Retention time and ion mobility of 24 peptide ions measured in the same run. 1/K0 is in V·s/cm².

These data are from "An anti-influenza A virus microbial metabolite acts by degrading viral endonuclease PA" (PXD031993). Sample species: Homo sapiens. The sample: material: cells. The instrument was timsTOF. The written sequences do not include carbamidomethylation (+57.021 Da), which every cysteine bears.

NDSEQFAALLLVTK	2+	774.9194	75.3	1.038
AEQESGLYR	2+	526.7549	11.4	0.863
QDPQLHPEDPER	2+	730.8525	12.4	0.999
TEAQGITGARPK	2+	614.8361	7.9	0.945
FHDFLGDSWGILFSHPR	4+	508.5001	78.1	0.828
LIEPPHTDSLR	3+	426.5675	26.1	0.832
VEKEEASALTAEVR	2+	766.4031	22.1	1.037
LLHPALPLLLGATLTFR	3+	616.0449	85.8	0.872
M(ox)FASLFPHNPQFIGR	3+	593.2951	57.9	0.790
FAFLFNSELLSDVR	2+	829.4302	84.9	1.092
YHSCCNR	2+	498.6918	0.1	0.813
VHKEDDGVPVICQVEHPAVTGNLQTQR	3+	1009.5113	37.8	1.047
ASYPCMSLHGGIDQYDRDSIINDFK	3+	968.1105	59.1	1.059
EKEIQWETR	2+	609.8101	16.8	0.927
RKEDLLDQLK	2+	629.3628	27.5	0.964
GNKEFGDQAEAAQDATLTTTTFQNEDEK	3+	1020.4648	39.9	1.039
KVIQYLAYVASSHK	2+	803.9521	38.4	1.137
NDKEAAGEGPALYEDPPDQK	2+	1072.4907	22.8	1.204
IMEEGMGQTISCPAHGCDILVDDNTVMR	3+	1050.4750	55.2	1.079
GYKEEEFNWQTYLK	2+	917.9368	57.1	1.146
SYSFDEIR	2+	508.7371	34.2	0.867
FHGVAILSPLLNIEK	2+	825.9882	73.3	1.103
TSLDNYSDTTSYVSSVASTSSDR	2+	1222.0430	46.3	1.279
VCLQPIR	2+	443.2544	26.1	0.806